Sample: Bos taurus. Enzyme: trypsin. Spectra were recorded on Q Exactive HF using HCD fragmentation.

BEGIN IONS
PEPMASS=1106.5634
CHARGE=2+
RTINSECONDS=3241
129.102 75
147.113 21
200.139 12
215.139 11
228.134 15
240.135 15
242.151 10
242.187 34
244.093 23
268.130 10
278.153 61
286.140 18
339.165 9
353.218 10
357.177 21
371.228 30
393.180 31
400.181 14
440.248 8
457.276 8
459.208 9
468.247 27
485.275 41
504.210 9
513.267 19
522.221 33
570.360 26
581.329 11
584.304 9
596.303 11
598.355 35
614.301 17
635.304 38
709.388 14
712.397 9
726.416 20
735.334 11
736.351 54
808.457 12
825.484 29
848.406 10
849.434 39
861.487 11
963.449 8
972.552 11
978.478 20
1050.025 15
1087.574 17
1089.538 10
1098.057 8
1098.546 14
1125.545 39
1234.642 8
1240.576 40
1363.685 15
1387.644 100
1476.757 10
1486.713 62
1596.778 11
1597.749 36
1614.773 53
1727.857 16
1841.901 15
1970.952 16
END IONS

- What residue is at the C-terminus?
  Lysine (K)

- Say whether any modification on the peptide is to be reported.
  Modifications to report: none.

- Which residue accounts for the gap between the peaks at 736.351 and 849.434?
  Observed difference: 113.083. Matching residue: leucine or isoleucine (L/I). Residue mass: 113.084.

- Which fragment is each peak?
  147.113 = y(1) +K; 278.153 = y(2) +M; 393.180 = y(3) +D; 522.221 = y(4) +E; 635.304 = y(5) +L; 736.351 = y(6) +T; 849.434 = y(7) +L; 978.478 = y(8) +E; 1125.545 = y(9) +F; 1240.576 = y(10) +D; 1387.644 = y(11) +F; 1486.713 = y(12) +V; 1614.773 = y(13) +Q; 1727.857 = y(14) +I; 1841.901 = y(15) +N; 1970.952 = y(16) +E; 1050.025 = y(17) 2+ +K; 242.187 = b(2) +IK; 371.228 = b(3) +E; 485.275 = b(4) +N; 598.355 = b(5) +I; 726.416 = b(6) +Q; 825.484 = b(7) +V; 972.552 = b(8) +F; 1087.574 = b(9) +D; 1234.642 = b(10) +F; 1363.685 = b(11) +E; 1476.757 = b(12) +L; 129.102 = y(1)-H2O; 504.210 = y(4)-H2O; 735.334 = y(12)-NH3 2+; 1596.778 = y(13)-H2O; 1597.749 = y(13)-NH3; 353.218 = b(3)-H2O; 468.247 = b(4)-NH3; 581.329 = b(5)-NH3; 709.388 = b(6)-NH3; 808.457 = b(7)-NH3; 457.276 = a(4); 570.360 = a(5); 1098.057 = p-NH3 2+; 200.139 = internal-NI-CO; 215.139 = internal-LT; 228.134 = internal-NI; 242.151 = internal-IQ; 244.093 = internal-EN; 339.165 = internal-ENI-H2O; 357.177 = internal-ENI; 459.208 = internal-TLED

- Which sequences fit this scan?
  IKENIQVFDFELTLEDMK
Assignment confidence: 99%

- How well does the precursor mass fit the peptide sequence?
  Error -0.5 ppm vs. calculated m/z 1106.5639.

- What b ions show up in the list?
  b2, b3, b4, b5, b6, b7, b8, b9, b10, b11 and b12.